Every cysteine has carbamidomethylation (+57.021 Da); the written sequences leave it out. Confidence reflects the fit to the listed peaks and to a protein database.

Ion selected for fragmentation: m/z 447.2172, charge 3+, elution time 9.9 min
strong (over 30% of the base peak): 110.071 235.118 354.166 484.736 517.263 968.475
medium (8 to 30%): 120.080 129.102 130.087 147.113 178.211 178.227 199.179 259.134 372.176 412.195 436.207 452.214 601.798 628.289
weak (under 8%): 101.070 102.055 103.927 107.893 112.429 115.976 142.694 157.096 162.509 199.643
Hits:
#1 HPHPPQEPSADK: very strong
Mods: none
Calculated monoisotopic mass: 1338.6317 Da
Share of listed intensity explained: 84%
Bond coverage: 6 of 11
Measured neutral mass: 1338.630 Da
Peptide ends: one end was not made by the enzyme
Marked peaks: 147.113: y1; 517.263: y5; 259.134: y5++; 436.207: y8++; 968.475: y9; 484.736: y9++; 601.798: y11++; 235.118: b2; 372.176: b3; 412.195: b7++; 129.102: y1-H2O; 130.087: y1-NH3; 628.289: y6-H2O; 354.166: b3-H2O; 452.214: b8-NH3++; 101.070: immonium Q; 102.055: immonium E; 110.071: immonium H

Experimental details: Sample details: run type: standard; material: synthetic tryptic peptide pool. For these measurements the instrument was Orbitrap Fusion ETD and fragmentation was done by HCD. Source: synthetic peptides.